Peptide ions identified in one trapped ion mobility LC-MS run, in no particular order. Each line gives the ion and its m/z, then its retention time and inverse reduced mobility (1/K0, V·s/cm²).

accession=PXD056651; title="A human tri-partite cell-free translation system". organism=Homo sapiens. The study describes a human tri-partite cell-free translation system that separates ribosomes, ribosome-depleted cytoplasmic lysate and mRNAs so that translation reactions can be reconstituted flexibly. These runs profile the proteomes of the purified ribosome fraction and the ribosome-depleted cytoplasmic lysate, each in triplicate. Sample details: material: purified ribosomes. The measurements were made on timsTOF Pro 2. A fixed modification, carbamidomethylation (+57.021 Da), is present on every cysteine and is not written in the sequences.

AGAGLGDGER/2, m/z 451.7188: 12.8 min, 1/K0 0.786
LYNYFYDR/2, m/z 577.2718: 58.2 min, 1/K0 0.906
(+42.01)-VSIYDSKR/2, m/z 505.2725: 24.2 min, 1/K0 0.834
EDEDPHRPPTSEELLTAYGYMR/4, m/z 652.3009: 71.3 min, 1/K0 0.907
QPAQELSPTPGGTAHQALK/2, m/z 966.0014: 34.9 min, 1/K0 1.143
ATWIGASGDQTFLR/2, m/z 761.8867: 74.9 min, 1/K0 1.011
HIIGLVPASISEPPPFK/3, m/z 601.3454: 84.9 min, 1/K0 0.893
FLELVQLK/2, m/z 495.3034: 81.4 min, 1/K0 0.838
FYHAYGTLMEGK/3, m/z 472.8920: 46.8 min, 1/K0 0.757
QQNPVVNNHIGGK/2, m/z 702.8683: 20.3 min, 1/K0 0.939
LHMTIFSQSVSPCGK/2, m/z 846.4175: 62.0 min, 1/K0 1.065
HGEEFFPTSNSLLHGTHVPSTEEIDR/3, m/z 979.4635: 68.5 min, 1/K0 1.051
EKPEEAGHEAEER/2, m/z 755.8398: 9.0 min, 1/K0 1.022
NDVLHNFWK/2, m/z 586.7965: 62.5 min, 1/K0 0.901
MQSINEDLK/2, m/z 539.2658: 34.4 min, 1/K0 0.890
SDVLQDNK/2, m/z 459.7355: 14.8 min, 1/K0 0.786
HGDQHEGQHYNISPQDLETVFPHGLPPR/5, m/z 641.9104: 74.7 min, 1/K0 0.947
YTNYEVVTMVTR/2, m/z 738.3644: 67.5 min, 1/K0 0.997
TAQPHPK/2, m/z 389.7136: 3.8 min, 1/K0 0.717
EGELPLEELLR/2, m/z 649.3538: 100.0 min, 1/K0 0.937
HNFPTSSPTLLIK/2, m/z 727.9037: 61.3 min, 1/K0 1.033
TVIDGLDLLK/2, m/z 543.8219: 86.9 min, 1/K0 0.874
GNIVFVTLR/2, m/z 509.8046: 74.5 min, 1/K0 0.852
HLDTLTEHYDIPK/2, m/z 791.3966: 47.0 min, 1/K0 1.021
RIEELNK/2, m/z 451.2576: 12.0 min, 1/K0 0.784
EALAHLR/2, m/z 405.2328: 19.0 min, 1/K0 0.774
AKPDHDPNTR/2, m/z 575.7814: 5.5 min, 1/K0 0.859
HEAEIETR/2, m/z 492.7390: 9.8 min, 1/K0 0.816
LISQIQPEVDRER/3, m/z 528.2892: 42.6 min, 1/K0 0.802
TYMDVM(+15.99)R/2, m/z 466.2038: 26.2 min, 1/K0 0.789
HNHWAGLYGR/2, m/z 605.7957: 24.9 min, 1/K0 0.914
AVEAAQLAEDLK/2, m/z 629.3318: 61.5 min, 1/K0 0.942
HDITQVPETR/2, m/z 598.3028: 23.2 min, 1/K0 0.889
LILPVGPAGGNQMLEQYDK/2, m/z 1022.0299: 90.4 min, 1/K0 1.178
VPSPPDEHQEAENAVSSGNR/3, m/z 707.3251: 31.9 min, 1/K0 0.868
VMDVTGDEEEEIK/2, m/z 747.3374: 45.8 min, 1/K0 0.998
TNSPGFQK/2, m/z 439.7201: 13.9 min, 1/K0 0.745
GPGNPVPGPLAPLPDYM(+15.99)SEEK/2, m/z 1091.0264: 78.6 min, 1/K0 1.175
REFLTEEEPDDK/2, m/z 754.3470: 32.0 min, 1/K0 0.982
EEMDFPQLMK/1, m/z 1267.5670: 76.0 min, 1/K0 1.553
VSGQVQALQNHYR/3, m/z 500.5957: 28.9 min, 1/K0 0.778
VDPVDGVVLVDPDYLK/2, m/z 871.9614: 96.4 min, 1/K0 1.087
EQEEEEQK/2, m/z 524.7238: 5.2 min, 1/K0 0.832
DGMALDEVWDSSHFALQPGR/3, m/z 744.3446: 94.9 min, 1/K0 0.982
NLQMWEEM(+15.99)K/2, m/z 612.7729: 48.4 min, 1/K0 0.900
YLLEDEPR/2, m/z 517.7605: 43.5 min, 1/K0 0.893
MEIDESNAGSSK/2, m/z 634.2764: 20.4 min, 1/K0 0.912
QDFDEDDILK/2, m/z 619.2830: 59.5 min, 1/K0 0.935
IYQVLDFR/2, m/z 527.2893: 71.8 min, 1/K0 0.848
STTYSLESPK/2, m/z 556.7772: 30.9 min, 1/K0 0.873
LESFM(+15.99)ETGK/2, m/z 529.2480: 26.6 min, 1/K0 0.834